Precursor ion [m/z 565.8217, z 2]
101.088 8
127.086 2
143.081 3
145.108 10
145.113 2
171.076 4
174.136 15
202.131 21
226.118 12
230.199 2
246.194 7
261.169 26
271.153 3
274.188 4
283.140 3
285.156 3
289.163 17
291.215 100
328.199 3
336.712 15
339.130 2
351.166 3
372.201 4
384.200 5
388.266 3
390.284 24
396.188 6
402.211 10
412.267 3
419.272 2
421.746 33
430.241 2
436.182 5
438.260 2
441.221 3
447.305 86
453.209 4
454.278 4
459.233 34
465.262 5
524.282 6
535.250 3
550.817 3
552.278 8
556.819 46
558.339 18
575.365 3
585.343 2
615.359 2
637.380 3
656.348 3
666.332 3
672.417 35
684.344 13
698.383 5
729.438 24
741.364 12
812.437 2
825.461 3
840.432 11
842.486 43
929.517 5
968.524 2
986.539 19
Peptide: (+144.10)-GSP(+15.99)GPQGVK(+144.10)
ID confidence: 90%
Elemental formula: C43[13C]6H83N13[15N]2O15 | Taxon: Homo sapiens | Residues whose order the peaks leave open: none
What each peak is: 291.215 y1+ +K(+144.10), 390.284 y2+ +V, 447.305 y3+ +G, 575.365 y4+ +Q, 672.417 y5+ +P, 336.712 y5++, 729.438 y6+ +G, 842.486 y7+ +P(+15.99), 421.746 y7++, 929.517 y8+ +S, 465.262 y8++, 202.131 b1+ +(+144.10)-G, 289.163 b2+ +S, 402.211 b3+ +P(+15.99), 459.233 b4+ +G, 684.344 b6+ +PQ, 741.364 b7+ +G, 840.432 b8+ +V, 274.188 y1-NH3+, 558.339 y4-NH3+, 328.199 y5-NH3++, 825.461 y7-NH3+, 271.153 b2-H2O+, 384.200 b3-H2O+, 441.221 b4-H2O+, 666.332 b6-H2O+, 174.136 a1+, 261.169 a2+, 656.348 a6+, 812.437 a8+, 556.819 precursor-H2O++, 143.081 P(+15.99)G-CO internal, 171.076 P(+15.99)G internal, 226.118 PQ internal, 283.140 GPQ internal, 285.156 QGV internal, 396.188 P(+15.99)GPQ internal, 453.209 P(+15.99)GPQG internal, 552.278 P(+15.99)GPQGV internal, 145.108 cleaved tag

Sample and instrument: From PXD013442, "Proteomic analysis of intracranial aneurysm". Sample organism: Homo sapiens. The sample: material: brain vessel tissue; groups in itraq mix: control and three intracranial aneurysm subgroups (pooled). The digest was prepared with trypsin. MS instrument: LTQ Orbitrap | fragmentation: HCD.